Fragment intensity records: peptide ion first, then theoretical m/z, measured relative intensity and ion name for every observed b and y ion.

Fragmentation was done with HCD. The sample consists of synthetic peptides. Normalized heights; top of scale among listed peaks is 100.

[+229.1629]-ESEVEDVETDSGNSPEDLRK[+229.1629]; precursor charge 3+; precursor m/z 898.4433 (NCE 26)
266.692   2 = y2++
323.234   100 = y3++
359.213   9 = b1+
376.276   7 = y1+
380.748   10 = y4++
446.245   3 = b2+
493.795   11 = y6++
537.311   6 = y7++
575.287   9 = b3+
594.333   3 = y8++
622.843   4 = y9++
645.461   4 = y3+
666.359   99 = y10++
674.356   9 = b4+
723.873   4 = y11++
774.397   14 = y12++
803.398   8 = b5+
838.918   6 = y13++
888.452   49 = y14++
918.425   31 = b6+
945.966   10 = y15++
986.583   6 = y6+
1010.487   7 = y16++
1017.494   8 = b7+
1060.021   10 = y17++
1073.615   2 = y7+
1146.536   11 = b8+
1159.527   5 = b19++
1168.059   10 = y19++
1187.658   1 = y8+
1244.680   2 = y9+
1331.712   2 = y10+
1362.611   23 = b10+
1446.739   1 = y11+
1449.643   1 = b11+
1547.786   1 = y12+
1620.707   1 = b13+
1707.740   1 = b14+

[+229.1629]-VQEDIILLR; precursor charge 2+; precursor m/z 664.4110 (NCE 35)
175.119   100 = y1+
288.203   9 = y2+
329.239   48 = b1+
401.287   9 = y3+
457.297   17 = b2+
514.371   6 = y4+
586.340   12 = b3+
627.455   90 = y5+
701.367   100 = b4+
742.482   12 = y6+
814.451   51 = b5+
871.525   8 = y7+
927.535   44 = b6+
999.583   26 = y8+
1040.619   25 = b7+
1153.703   10 = b8+

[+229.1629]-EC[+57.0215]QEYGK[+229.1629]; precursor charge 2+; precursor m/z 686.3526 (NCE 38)
359.213   90 = b1+
376.276   35 = y1+
433.297   68 = y2+
519.243   42 = b2+
596.361   99 = y3+
647.302   39 = b3+
725.403   47 = y4+
776.345   100 = b4+
853.462   23 = y5+
939.408   29 = b5+
996.429   17 = b6+
1013.492   74 = y6+

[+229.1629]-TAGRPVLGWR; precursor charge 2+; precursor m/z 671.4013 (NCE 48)
175.119   100 = y1+
331.218   47 = b1+
361.198   9 = y2+
402.255   32 = b2+
406.253   4 = b6++
418.220   12 = y3+
459.276   23 = b3+
491.306   3 = b8++
506.296   4 = y9++
531.304   11 = y4+
615.378   3 = b4+
630.372   5 = y5+
727.425   32 = y6+
981.604   3 = b8+

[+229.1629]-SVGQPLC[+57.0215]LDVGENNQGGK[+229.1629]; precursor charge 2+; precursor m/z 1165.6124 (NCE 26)
317.202   10 = b1+
376.276   7 = y1+
416.271   25 = b2+
433.297   6 = y2+
473.292   12 = b3+
490.319   20 = y3+
601.351   100 = b4+
618.377   7 = y4+
698.403   3 = b5+
732.420   10 = y5+
811.488   22 = b6+
846.463   18 = y6+
865.441   13 = y14++
957.981   4 = y16++
971.518   13 = b7+
975.506   4 = y7+
1007.515   5 = y17++
1032.527   34 = y8+
1084.602   14 = b8+
1131.596   62 = y9+
1199.629   54 = b9+
1246.623   14 = y10+
1298.698   14 = b10+
1484.762   3 = b12+
1519.737   6 = y12+
1729.874   15 = y14+

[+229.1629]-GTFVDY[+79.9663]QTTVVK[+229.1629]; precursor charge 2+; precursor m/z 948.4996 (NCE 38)
287.192   19 = b1+
376.276   100 = y1+
388.239   37 = b2+
475.344   59 = y2+
535.308   46 = b3+
574.413   27 = y3+
634.376   33 = b4+
675.460   19 = y4+
749.403   73 = b5+
776.508   17 = y5+
904.567   9 = y6+
992.433   9 = b6+
1120.491   10 = b7+
1147.596   11 = y7+
1221.539   3 = b8+
1262.623   7 = y8+
1322.587   2 = b9+
1361.692   4 = y9+
1421.655   3 = b10+
1508.760   2 = y10+
1520.724   5 = b11+

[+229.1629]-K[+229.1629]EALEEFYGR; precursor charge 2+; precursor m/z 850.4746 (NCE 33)
175.119   39 = y1+
232.140   12 = y2+
395.204   15 = y3+
515.321   26 = b5++
542.272   82 = y4+
579.842   100 = b6++
587.428   45 = b1+
653.376   84 = b7++
671.315   58 = y5+
716.471   39 = b2+
734.908   38 = b8++
763.419   35 = b9++
787.508   19 = b3+
800.357   12 = y6+
900.592   22 = b4+
913.441   12 = y7+
984.479   49 = y8+
1029.635   48 = b5+
1113.521   32 = y9+
1158.677   48 = b6+
1305.745   17 = b7+
1468.809   7 = b8+
1525.830   22 = b9+

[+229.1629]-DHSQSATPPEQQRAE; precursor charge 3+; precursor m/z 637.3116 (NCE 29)
285.148   1 = b3++
345.197   1 = b1+
349.177   11 = b4++
392.693   19 = b5++
428.212   18 = b6++
429.209   8 = y7++
477.736   100 = y8++
478.735   30 = b7++
482.256   4 = b2+
503.257   1 = y4+
527.262   3 = b8++
528.259   5 = y9++
569.288   4 = b3+
697.347   4 = b4+
760.358   2 = y6+
784.379   2 = b5+
855.416   6 = b6+
857.411   20 = y7+
954.464   47 = y8+
956.464   21 = b7+
1055.512   7 = y9+
1126.549   2 = y10+
1213.581   2 = y11+

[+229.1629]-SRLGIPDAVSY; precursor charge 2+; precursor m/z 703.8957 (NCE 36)
182.081   13 = y1+
269.113   15 = y2+
378.750   3 = b5++
427.276   3 = b6++
473.303   2 = b2+
484.790   100 = b7++
520.309   34 = b8++
569.843   16 = b9++
613.359   7 = b10++
643.409   3 = b4+
651.298   2 = y6+
756.493   6 = b5+
968.573   23 = b7+
1039.610   12 = b8+
1138.678   3 = b9+

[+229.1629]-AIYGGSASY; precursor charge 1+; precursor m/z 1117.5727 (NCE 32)
269.113   2 = y2+
301.207   84 = b1+
414.291   100 = b2+
541.225   1 = y6+
577.355   53 = b3+
634.376   30 = b4+
691.398   28 = b5+
704.289   3 = y7+
778.430   44 = b6+
817.373   2 = y8+
849.467   27 = b7+
936.499   19 = b8+

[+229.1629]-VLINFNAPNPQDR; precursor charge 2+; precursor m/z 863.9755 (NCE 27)
175.119   96 = y1+
290.146   5 = y2+
329.239   100 = b1+
418.204   1 = y3+
442.323   81 = b2+
515.257   31 = y4+
555.407   68 = b3+
629.300   3 = y5+
669.450   35 = b4+
726.353   53 = y6+
797.390   24 = y7+
816.518   25 = b5+
911.433   29 = y8+
930.561   34 = b6+
1001.598   64 = b7+
1058.501   28 = y9+
1098.651   2 = b8+
1172.544   74 = y10+
1212.694   33 = b9+
1285.628   48 = y11+
1398.712   72 = y12+
1437.805   3 = b11+
1552.832   45 = b12+